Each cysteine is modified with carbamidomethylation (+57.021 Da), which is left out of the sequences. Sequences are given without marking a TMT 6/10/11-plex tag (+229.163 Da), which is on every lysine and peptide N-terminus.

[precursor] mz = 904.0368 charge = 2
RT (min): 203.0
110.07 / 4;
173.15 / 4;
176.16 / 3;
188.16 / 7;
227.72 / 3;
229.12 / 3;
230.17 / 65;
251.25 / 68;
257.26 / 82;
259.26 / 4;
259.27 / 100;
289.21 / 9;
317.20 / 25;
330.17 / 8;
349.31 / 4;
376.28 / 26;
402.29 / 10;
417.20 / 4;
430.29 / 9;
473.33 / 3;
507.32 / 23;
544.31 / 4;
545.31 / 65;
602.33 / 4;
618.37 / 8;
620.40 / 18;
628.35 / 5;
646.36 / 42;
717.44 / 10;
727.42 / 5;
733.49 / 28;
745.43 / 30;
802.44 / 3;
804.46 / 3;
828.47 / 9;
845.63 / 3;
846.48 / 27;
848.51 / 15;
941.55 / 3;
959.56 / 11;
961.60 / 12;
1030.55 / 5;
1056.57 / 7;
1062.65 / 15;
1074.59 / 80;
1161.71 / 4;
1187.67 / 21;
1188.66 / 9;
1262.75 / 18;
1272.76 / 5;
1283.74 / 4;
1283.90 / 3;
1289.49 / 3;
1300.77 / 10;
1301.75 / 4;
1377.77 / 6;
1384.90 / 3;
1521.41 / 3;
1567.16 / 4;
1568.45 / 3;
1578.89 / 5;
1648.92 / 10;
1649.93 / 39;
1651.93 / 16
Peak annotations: y1 376.28; y2 507.32; y3 620.40; y4 733.49; y5 848.51; y6 961.60; y7 1062.65; y8 1161.71; y9 1262.75; b1 317.20; b2 430.29; b3 545.31; b4 646.36; b5 745.43; b6 846.48; b7 959.56; b8 1074.59; b9 1187.67; b10 1300.77; b4-H2O 628.35; b5-H2O 727.42; b6-H2O 828.47; b7-H2O 941.55; b8-H2O 1056.57; a1 289.21; a2 402.29; a4 618.37; a5 717.44; a10 1272.76; int LD 229.12; int LDT 330.17; int DTVT 417.20; intact tag 230.17
Rank 1: SLDTVTLDLLMK (0.99)
Modified residues: only the fixed ones
Molecular formula: C75[13C]8H145N15[15N]2O24S
Monoisotopic mass: 1806.0578 Da
Error: +0.7 ppm
Backbone bonds with an ion: 11 of 11
Protein: Actin-related protein 2/3 complex subunit 5 (MGAL_10B032881, A0A8B6DAL8)
Measured neutral mass: 1806.059 Da
Order not shown by the fragments: none

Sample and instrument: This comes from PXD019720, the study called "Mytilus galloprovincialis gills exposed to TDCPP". The sample was taken from Mytilus galloprovincialis. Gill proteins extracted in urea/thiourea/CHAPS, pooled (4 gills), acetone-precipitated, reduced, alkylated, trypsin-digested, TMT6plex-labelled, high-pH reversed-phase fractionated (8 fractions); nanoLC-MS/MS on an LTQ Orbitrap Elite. Conditions of this sample: run type: fraction series; material: gills; mixed conditions: control, solvent control (acetone) and TDCPP 10 µg/L at 7 and 28 days; extract: high pH reversed-phase peptide fraction; fraction: fraction 6. Cleavage enzyme: trypsin. Instrument | LTQ Orbitrap Elite.